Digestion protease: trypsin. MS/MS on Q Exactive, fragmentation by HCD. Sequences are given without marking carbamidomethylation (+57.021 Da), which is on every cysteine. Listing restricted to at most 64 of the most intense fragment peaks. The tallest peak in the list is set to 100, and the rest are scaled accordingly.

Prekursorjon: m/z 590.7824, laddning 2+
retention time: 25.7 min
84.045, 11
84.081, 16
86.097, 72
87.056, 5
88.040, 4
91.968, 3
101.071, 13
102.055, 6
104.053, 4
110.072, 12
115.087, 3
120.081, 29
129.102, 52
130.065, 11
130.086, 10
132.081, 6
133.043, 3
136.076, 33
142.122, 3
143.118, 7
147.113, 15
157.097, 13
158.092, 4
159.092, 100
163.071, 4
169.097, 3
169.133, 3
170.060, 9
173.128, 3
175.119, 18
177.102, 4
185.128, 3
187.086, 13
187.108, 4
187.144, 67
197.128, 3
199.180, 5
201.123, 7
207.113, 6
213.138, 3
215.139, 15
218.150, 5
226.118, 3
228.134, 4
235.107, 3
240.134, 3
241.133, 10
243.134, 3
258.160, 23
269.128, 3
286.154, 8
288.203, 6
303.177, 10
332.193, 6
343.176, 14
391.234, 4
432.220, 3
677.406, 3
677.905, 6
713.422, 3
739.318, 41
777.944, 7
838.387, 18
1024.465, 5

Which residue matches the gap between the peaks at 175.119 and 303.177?
The residue mass of glutamine (Q) is 128.059, which matches the gap of 128.058.

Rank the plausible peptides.
GVWVFCEQR 99%

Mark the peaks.
84.045 imm. E-H2O, 101.071 imm. Q, 102.055 imm. E, 120.081 imm. F, 129.102 a2, 133.043 imm. C(cam), 157.097 b2, 158.092 y1-NH3, 159.092 imm. W, 175.119 y1, 286.154 y2-NH3, 303.177 y2, 343.176 b3, 432.220 y3, 739.318 y5, 838.387 y6, 1024.465 y7

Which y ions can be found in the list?
y1, y2, y3, y5, y6 and y7.

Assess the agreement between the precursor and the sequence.
Using the theoretical m/z of 590.7820, one obtains an error of +0.6 ppm.

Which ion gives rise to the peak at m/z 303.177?
The peak at m/z 303.177 belongs to y2, i.e. the last 2 residues (QR), charge 1+.

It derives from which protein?
Acryloyl-CoA reductase electron transfer subunit beta (acrA, A0A564SG19, Faecalibacterium prausnitzii), residues 9 to 17; number of other genes with the same peptide: 10.